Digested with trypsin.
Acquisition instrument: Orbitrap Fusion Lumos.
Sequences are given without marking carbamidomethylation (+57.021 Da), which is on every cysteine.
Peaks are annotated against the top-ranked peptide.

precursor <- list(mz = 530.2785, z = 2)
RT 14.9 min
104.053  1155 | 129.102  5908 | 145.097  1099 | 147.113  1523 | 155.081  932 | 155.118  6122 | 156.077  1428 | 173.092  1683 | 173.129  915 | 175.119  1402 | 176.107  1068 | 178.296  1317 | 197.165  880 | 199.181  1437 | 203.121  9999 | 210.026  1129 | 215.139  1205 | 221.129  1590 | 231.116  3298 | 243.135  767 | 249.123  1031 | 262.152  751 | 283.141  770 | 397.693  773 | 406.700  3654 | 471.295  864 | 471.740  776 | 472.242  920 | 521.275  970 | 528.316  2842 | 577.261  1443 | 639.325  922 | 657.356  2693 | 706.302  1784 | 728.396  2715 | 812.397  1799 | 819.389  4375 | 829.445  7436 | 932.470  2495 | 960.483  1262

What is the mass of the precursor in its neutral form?
Neutral mass = 2 × (m/z − 1.00728) = 1058.542 Da.

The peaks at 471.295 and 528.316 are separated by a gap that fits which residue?
The residue matching the gap of 57.021 is glycine (G), residue mass 57.021.

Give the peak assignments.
{"147.113": "y1 +K", "471.295": "y4 +PQV", "528.316": "y5 +G", "657.356": "y6 +E", "728.396": "y7 +A", "829.445": "y8 +T", "960.483": "y9 +M", "231.116": "b2 +VM", "129.102": "y1-18", "471.740": "y9-18^2+", "203.121": "a2", "521.275": "precursor-18^2+", "145.097": "int(TA-28)", "155.081": "int(GP)", "173.092": "int(TA)", "283.141": "int(GPQ)", "104.053": "M immonium", "472.242": "y9-18^2+ isotope"}

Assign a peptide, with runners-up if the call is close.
{"VMTAEGPQVK": "99%"}

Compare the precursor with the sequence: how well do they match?
Calculated m/z: 530.2788; error: -0.6 ppm.

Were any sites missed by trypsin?
It has none.

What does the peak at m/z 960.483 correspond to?
The identity of the m/z 960.483 peak is y9: the last 9 residues (MTAEGPQVK), charge 1+.

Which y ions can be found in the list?
y1, y4, y5, y6, y7, y8 and y9.